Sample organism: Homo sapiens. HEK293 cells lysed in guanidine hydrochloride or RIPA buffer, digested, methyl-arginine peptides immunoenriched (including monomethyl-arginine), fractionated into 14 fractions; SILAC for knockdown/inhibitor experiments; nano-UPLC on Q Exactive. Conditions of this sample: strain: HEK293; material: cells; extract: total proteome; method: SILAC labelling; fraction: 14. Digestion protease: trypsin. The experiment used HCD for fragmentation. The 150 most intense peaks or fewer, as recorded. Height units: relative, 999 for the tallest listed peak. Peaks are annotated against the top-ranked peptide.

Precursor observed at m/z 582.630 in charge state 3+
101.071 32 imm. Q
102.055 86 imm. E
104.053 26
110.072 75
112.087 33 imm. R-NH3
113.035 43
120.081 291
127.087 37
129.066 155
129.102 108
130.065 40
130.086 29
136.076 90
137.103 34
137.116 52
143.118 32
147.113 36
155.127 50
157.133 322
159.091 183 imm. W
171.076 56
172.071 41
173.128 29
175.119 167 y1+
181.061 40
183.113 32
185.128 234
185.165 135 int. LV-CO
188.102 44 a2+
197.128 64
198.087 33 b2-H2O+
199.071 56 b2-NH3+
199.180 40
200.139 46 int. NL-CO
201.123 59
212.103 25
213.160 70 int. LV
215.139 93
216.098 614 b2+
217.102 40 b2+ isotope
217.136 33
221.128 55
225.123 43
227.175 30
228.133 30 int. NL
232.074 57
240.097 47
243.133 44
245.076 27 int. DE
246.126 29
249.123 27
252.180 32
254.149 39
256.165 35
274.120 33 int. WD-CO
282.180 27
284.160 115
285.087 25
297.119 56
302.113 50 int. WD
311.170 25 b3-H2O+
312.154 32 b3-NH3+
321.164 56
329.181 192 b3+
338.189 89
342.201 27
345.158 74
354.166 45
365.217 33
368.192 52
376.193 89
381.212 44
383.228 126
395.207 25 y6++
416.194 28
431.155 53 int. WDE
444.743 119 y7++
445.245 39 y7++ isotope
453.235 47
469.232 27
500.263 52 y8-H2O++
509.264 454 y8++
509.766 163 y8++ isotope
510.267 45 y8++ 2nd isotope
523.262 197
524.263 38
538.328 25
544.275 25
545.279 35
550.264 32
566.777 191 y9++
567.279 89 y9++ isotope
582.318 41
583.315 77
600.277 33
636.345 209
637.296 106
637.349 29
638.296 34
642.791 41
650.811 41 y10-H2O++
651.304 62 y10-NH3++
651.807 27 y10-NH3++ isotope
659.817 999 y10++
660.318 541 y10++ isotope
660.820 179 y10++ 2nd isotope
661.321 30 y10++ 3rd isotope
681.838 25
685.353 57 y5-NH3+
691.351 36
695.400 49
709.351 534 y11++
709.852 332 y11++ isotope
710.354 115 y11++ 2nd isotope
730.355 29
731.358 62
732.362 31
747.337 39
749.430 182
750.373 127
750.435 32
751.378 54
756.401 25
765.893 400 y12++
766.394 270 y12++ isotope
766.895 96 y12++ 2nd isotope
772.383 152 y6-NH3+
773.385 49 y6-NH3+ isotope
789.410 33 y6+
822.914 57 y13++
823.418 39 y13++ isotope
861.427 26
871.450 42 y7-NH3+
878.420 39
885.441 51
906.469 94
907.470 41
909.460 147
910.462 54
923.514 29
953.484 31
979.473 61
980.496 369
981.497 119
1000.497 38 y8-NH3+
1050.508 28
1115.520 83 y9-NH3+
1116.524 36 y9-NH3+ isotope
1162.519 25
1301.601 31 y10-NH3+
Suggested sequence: TNLVWDEVSGQWRR
Confidence in the match: 99%
Other contenders: nothing close
Modified residues: none
Chemical formula: C77H116N24O23
Bonds covered: 9 of 13
Protein match: Ribosome biogenesis regulatory protein homolog (RRS1, Q15050)
Position in protein: 129-142
Protein's organism: Homo sapiens
Residues whose order the peaks leave open: S9-R13